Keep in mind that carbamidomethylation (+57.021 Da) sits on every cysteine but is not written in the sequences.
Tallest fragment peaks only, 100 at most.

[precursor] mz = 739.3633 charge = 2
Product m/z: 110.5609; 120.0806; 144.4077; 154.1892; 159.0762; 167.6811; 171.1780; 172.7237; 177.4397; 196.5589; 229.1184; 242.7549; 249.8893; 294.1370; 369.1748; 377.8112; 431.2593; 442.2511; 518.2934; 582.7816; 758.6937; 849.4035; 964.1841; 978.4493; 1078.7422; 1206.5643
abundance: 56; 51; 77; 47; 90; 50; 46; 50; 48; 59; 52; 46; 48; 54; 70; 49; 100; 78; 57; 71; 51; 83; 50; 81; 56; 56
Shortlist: {"SAIDLEEMASGLNK": "strong"}
Modifications: none; Calculated monoisotopic mass: 1476.7130 Da; Error: -0.7 ppm; Intensity explained: 34%; Bonds covered: 6 of 13; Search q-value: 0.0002; Species: Sparus aurata; Observed mass: 1476.712 Da; Order not fixed by the main ion series: S1-A2, D4-L5, E7-A9, G11-K14
Peaks accounted for:
431.2593,y4
518.2934,y5
849.4035,y8
978.4493,y9
1206.5643,y11
159.0762,b2
369.1748,b4-18

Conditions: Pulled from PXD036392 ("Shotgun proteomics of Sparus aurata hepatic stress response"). The sample derives from Sparus aurata. Recorded for this sample: material: liver; trial: net handling; time: 45 days. Proteins were subjected to digestion with trypsin. Tandem mass spectra were obtained on Q Exactive.